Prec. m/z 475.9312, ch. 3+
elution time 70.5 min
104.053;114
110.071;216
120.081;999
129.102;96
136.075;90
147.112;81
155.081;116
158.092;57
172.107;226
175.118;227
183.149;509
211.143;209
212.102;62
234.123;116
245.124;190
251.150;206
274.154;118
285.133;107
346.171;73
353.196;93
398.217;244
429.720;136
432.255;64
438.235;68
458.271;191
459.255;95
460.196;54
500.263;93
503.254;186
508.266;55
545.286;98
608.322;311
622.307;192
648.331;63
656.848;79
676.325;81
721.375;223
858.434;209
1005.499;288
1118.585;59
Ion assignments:
110.071: immonium H
120.081: immonium F
158.092: y1-NH3
175.118: y1
183.149: a2
211.143: b2
285.133: internal FH
398.217: internal IFH
429.720: y6²⁺
438.235: y10³⁺
503.254: y7²⁺
508.266: y3
608.322: y9²⁺
622.307: y4
648.331: y10-NH3²⁺
656.848: y10²⁺
721.375: y5
858.434: y6
1005.499: y7
1118.585: y8
Sequence: LPPIFHVNWFR
Match probability: 99%
PTMs: none
Calculated monoisotopic mass: 1424.7717 Da
Error: +0.0 ppm
Bond coverage: 9 of 10
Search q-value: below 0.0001
Source protein: phosphoenolpyruvate carboxykinase (GTP) (LOC116303070, A0A6P8IMW7)
Residues: 529-539
Precursor neutral mass: 1424.772 Da
Stretches of unproven order: W9-F10

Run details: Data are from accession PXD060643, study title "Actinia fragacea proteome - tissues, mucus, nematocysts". This one is from Actinia fragacea. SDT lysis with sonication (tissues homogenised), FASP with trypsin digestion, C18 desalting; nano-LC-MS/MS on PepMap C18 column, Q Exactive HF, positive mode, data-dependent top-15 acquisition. Experimental condition: material: nematocysts; extract: SDT buffer protein extract, trypsin digest. Digestion of the proteins employed trypsin. Instrument = Q Exactive HF.